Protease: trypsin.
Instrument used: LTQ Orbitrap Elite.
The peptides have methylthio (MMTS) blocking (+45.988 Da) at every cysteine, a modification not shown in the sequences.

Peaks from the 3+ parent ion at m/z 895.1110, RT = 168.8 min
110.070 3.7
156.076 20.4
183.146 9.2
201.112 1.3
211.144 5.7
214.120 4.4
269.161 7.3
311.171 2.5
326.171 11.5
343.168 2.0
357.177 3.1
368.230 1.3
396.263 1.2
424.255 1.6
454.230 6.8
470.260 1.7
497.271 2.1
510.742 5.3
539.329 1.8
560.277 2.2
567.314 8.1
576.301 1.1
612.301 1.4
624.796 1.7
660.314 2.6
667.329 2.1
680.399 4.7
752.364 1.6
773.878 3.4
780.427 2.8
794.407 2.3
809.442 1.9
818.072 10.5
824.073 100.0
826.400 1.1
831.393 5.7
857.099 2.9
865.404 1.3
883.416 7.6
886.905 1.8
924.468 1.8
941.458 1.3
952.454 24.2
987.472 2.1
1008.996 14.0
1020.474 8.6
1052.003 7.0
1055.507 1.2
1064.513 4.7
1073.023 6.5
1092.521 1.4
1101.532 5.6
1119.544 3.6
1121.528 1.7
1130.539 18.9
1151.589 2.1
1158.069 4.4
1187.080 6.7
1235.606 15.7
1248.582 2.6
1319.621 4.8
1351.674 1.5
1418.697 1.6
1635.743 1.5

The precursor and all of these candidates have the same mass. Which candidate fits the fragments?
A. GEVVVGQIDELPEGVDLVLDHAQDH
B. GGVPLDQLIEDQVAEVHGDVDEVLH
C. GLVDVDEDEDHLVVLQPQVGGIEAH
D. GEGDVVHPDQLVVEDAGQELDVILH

Chosen: B (GGVPLDQLIEDQVAEVHGDVDEVLH).

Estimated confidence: almost certain
Matched peaks: 156.076 [y1], 269.161 [y2], 368.230 [y3], 497.271 [y4], 612.301 [y5], 826.400 [y7], 883.416 [y8], 1020.474 [y9], 510.742 [y9^2], 1119.544 [y10], 560.277 [y10^2], 1248.582 [y11], 624.796 [y11^2], 1319.621 [y12], 660.314 [y12^2], 1418.697 [y13], 773.878 [y14^2], 831.393 [y15^2], 952.454 [y17^2], 1008.996 [y18^2], 1073.023 [y19^2], 1130.539 [y20^2], 1187.080 [y21^2], 1235.606 [y22^2], 824.073 [y22^3], 857.099 [y23^3], 214.120 [b3], 311.171 [b4], 424.255 [b5], 780.427 [b8], 865.404 [y8-18], 1101.532 [y10-18], 886.905 [y16-18^2], 1064.513 [y19-17^2], 1121.528 [y20-18^2], 396.263 [a5], 211.144 [internal PL], 326.171 [internal PLD], 357.177 [internal LDQ], 454.230 [internal PLDQ], 470.260 [internal LDQL], 567.314 [internal PLDQL], 680.399 [internal PLDQLI], 110.070 [imm. H]